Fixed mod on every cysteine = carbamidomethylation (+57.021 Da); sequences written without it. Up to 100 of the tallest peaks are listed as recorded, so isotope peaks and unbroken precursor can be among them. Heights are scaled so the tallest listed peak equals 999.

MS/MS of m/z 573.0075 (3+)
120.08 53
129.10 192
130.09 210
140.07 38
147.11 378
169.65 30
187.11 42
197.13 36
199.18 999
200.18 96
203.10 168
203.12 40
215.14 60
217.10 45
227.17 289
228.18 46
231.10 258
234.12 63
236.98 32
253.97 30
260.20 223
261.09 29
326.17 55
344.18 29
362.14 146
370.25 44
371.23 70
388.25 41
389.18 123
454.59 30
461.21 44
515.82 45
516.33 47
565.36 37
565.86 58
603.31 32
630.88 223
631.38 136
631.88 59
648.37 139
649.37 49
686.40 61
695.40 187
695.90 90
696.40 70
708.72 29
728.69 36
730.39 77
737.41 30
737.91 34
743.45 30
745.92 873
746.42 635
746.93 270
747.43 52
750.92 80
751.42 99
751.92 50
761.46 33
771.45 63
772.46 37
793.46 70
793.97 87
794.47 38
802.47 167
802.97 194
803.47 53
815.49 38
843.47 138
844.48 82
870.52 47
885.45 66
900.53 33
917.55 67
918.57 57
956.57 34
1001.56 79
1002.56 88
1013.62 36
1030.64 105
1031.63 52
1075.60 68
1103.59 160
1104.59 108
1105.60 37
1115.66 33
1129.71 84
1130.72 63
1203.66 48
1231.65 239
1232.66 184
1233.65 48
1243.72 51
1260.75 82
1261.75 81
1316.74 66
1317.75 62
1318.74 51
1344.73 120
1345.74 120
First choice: LLTEMVLRLPYQIK
How sure: firm
Mass error: -0.1 ppm
Share of listed intensity explained: 72%
Bonds covered: 12 of 13
Observed mass: 1716.001 Da
Termini: one end was not made by the enzyme
Order not shown by the fragments: P10-Y11
Explained peaks: 147.11 y1, 260.20 y2, 388.25 y3, 648.37 y5, 761.46 y6, 917.55 y7, 1030.64 y8, 515.82 y8^2+, 1129.71 y9, 565.36 y9^2+, 1260.75 y10, 630.88 y10^2+, 695.40 y11^2+, 745.92 y12^2+, 802.47 y13^2+, 227.17 b2, 956.57 b8, 129.10 y1-H2O, 130.09 y1-NH3, 370.25 y3-H2O, 371.23 y3-NH3, 900.53 y7-NH3, 1013.62 y8-NH3, 1243.72 y10-NH3, 686.40 y11-H2O^2+, 737.41 y12-NH3^2+, 793.46 y13-H2O^2+, 793.97 y13-NH3^2+, 199.18 a2, 197.13 internal LT-H2O, 203.10 internal TE-CO, 215.14 internal LT, 231.10 internal TE, 261.09 internal EM, 326.17 internal LTE-H2O, 344.18 internal LTE, 362.14 internal TEM, 389.18 internal PYQ, 461.21 internal TEMV, 200.18 a2 isotope, 228.18 b2 isotope, 516.33 y8^2+ isotope, 631.38 y10^2+ isotope, 631.88 y10^2+ 2nd isotope, 649.37 y5 isotope, 695.90 y11^2+ isotope, 696.40 y11^2+ 2nd isotope, 737.91 y12-NH3^2+ isotope, 746.42 y12^2+ isotope, 746.93 y12^2+ 2nd isotope, 747.43 y12^2+ 3rd isotope, 794.47 y13-NH3^2+ isotope, 802.97 y13^2+ isotope, 803.47 y13^2+ 2nd isotope, 1130.72 y9 isotope, 1261.75 y10 isotope

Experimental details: The protein sample was treated with trypsin for digestion. MS instrument: Orbitrap Exploris 480 | fragmentation: HCD.